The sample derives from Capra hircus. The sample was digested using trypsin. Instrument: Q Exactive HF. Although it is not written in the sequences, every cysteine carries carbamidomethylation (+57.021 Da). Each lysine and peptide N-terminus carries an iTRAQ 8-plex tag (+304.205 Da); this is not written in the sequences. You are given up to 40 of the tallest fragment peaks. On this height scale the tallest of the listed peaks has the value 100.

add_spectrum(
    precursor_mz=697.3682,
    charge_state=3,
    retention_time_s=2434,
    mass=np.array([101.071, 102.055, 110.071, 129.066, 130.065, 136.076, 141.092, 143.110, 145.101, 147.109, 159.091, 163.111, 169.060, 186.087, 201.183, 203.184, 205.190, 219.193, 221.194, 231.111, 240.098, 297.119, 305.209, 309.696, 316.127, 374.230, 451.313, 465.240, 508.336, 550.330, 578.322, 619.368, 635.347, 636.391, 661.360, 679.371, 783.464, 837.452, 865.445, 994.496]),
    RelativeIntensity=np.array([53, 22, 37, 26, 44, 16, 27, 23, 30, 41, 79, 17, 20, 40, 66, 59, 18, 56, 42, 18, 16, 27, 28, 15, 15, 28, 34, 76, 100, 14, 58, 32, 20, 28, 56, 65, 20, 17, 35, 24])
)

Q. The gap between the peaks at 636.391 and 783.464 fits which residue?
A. With a residue mass of 147.068, phenylalanine (F) matches the gap of 147.073.

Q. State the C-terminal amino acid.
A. Lysine [K].

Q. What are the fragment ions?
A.
- y(1)+, 451.313
- y(2)+, 508.336
- y(3)+, 636.391
- y(4)+, 783.464
- b(1)+, 465.240
- b(2)+, 578.322
- b(3)+, 679.371
- b(4)+, 865.445
- b(5)+, 994.496
- y(3)-NH3+, 619.368
- b(3)-H2O+, 661.360
- a(2)+, 550.330
- a(4)+, 837.452
- internal-GQ, 186.087
- internal-WE, 316.127
- imm Q, 101.071
- imm E, 102.055
- imm W, 159.091
- tag ion, 305.209

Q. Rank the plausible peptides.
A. CLTWEGQQFQGK (99%)

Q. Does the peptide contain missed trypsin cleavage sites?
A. Missed cleavages: none.

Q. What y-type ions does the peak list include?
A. y1, y2, y3 and y4.